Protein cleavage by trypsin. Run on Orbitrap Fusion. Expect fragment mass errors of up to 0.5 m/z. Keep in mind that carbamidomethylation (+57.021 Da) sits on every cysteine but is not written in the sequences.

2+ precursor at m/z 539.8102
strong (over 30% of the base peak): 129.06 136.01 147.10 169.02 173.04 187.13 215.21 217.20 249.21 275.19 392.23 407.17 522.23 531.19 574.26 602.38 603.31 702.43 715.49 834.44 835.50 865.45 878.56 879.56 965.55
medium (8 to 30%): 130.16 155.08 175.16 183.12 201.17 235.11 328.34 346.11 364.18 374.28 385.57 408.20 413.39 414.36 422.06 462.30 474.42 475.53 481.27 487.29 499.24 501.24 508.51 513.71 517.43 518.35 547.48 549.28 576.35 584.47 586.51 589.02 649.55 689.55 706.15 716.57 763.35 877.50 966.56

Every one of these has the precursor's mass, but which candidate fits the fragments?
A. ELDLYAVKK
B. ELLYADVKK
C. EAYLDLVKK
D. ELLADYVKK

C fits best.

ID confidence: confident, 99%
Annotated peaks: y1-H2O = 129.06, imm(Y) = 136.01, y1 = 147.10, a2 = 173.04, b2-H2O = 183.12, b2 = 201.17, y2 = 275.19, b3-H2O = 346.11, b3 = 364.18, y3 = 374.28, y4 = 487.29, b5-H2O = 574.26, y5 = 602.38, y6 = 715.49, y6+i = 716.57, y7 = 878.56, y7+i = 879.56